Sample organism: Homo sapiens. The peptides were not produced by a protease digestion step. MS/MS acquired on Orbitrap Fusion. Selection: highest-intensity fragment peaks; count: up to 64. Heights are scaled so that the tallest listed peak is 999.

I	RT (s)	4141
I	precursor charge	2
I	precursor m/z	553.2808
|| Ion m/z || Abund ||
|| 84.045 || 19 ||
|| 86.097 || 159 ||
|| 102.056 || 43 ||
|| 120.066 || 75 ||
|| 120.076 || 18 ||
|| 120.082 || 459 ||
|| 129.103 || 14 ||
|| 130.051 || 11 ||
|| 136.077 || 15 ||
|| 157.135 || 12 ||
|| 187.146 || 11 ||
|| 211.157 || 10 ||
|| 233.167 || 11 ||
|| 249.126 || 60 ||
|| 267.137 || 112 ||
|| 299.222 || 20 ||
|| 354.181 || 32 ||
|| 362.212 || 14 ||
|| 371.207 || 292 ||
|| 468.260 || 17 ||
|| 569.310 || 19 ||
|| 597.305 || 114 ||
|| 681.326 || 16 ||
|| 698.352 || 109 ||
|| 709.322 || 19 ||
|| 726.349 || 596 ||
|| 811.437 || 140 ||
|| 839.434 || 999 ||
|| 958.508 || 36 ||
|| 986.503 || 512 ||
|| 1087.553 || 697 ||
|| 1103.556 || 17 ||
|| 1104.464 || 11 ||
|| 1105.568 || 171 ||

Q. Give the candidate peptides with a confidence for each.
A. RVDPEELFT
Assignment confidence: 0.99
Other possibilities: none

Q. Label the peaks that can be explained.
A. 839.43 b7, 726.35 b6, 986.50 b8, 120.08 Imm-F, 371.21 b3, 1105.57 prec, 86.10 Imm-L/I, 811.44 a7, 597.31 b5, 267.14 y2, 698.35 a6, 120.07 y1, 249.13 y2-H2O, 102.06 y1-H2O, 958.51 a8, 354.18 b3-NH3, 709.32 b6-NH3, 84.05 Imm-E-H2O, 569.31 a5, 468.26 b4, 362.21 y3-H2O

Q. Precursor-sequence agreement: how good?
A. The theoretical value, m/z 553.2798, yields a relative error of +1.7 ppm.